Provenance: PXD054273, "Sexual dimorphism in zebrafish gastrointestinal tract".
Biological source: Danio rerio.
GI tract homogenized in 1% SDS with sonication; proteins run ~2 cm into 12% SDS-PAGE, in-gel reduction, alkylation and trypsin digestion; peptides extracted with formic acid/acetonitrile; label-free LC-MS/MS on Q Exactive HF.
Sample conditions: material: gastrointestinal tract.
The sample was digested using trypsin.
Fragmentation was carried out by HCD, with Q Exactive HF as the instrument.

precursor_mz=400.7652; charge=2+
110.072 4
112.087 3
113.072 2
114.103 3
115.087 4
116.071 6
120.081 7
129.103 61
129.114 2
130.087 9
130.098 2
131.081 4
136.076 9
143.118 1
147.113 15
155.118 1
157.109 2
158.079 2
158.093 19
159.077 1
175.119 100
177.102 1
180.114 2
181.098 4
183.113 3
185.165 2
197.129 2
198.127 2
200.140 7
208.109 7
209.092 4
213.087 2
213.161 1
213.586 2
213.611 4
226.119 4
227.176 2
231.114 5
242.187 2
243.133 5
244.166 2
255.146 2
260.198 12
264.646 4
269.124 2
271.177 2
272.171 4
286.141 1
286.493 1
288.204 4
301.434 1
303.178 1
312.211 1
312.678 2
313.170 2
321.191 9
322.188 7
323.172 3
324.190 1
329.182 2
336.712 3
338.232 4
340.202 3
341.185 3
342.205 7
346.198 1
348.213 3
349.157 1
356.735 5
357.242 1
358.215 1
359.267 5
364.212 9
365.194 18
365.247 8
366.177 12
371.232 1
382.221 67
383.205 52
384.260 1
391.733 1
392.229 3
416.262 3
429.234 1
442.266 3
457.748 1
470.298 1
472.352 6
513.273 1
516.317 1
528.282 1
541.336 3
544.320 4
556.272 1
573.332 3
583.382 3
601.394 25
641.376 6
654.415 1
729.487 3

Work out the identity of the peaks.
147.11,y1 +K
260.20,y2 +L
359.27,y3 +V
472.35,y4 +I
601.39,y5 +E
729.49,y6 +K
365.25,y6++
200.14,b2 +AK
329.18,b3 +E
442.27,b4 +I
541.34,b5 +V
654.42,b6 +L
129.10,y1-H2O
130.09,y1-NH3
242.19,y2-H2O
583.38,y5-H2O
356.74,y6-NH3++
183.11,b2-NH3

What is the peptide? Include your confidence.
AKEIVLK
Match confidence: 0.99

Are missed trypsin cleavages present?
n = 1; after K2.

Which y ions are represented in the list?
y1, y2, y3, y4, y5 and y6.

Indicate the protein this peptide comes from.
Succinate--CoA ligase [GDP-forming] subunit beta, mitochondrial (suclg2, F1R7X5), residues 77 to 83.

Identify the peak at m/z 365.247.
The ion observed at m/z 365.247 is y6++. It represents the last 6 residues (KEIVLK), charge 2+.